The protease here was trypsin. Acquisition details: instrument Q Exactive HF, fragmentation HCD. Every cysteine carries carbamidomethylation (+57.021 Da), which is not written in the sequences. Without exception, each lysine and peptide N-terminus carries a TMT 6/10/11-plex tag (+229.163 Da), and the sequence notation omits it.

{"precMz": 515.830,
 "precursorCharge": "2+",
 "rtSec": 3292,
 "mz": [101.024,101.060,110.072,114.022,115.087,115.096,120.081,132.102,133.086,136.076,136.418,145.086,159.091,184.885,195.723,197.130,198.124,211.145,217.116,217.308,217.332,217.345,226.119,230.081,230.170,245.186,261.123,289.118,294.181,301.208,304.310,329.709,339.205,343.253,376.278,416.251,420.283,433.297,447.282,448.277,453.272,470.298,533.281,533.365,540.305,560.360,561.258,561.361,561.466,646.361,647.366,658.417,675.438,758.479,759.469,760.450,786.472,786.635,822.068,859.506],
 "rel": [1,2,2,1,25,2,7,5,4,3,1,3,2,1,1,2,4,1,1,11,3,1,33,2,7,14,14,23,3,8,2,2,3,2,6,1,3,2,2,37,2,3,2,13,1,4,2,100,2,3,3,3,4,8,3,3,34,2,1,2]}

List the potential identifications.
AFIPQLL (0.98)

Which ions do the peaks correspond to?
- 120.081: imm. F
- 132.102: y1
- 198.124: int PQ-CO
- 211.145: int IP
- 226.119: int PQ
- 230.170: tag ion
- 245.186: y2
- 301.208: b1
- 339.205: int IPQ
- 420.283: a2
- 448.277: b2
- 453.272: y4-NH3
- 470.298: y4
- 533.365: a3
- 561.361: b3
- 658.417: b4
- 758.479: a5
- 786.472: b5

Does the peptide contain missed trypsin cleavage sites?
The peptide contains none.